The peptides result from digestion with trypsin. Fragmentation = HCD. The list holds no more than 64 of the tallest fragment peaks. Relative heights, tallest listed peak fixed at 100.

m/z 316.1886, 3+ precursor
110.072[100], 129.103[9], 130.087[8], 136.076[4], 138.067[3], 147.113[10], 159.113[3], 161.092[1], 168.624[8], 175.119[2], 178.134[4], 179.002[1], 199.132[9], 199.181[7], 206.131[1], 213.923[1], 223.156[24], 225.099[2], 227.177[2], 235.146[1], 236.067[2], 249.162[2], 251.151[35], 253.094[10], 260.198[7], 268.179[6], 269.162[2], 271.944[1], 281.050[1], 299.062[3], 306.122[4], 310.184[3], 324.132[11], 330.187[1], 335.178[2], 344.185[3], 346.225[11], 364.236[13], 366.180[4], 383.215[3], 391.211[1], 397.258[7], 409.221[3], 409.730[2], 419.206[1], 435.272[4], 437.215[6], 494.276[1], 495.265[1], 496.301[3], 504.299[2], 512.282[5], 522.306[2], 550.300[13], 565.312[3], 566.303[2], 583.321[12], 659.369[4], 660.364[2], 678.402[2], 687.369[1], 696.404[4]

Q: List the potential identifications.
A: HLIADHLK (confidence 0.99)

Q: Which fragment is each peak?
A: imm. H (110.072) | b2+ (251.151) | a2+ (223.156) | b3+ (364.236) | b5+ (550.300) | y5+ (583.321) | b3-H2O+ (346.225) | ADH internal (324.132) | y1+ (147.113) | DH internal (253.094) | y3++ (199.132) | y1-H2O+ (129.103) | y1-NH3+ (130.087) | LI-CO internal (199.181) | y2+ (260.198) | y3+ (397.258) | IADH internal (437.215) | y4+ (512.282) | b4+ (435.272) | y6+ (696.404) | DHL internal (366.180) | y5-H2O+ (565.312) | precursor-H2O+++ (310.184) | b6++ (344.185) | b6-H2O++ (335.178) | DH-CO internal (225.099) | y6-H2O+ (678.402) | a5+ (522.306) | LI internal (227.177) | y4-H2O+ (494.276)

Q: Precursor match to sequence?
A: With a calculated m/z of 316.1871, the error comes to +4.6 ppm.

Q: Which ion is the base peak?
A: The peak at m/z 110.072 comes from imm. H, that is, the immonium ion of histidine.

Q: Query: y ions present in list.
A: y1, y2, y3, y4, y5 and y6.

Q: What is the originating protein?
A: Mitochondrial protein import protein ZIM17 (ZIM17, P42844), residues 107 to 114.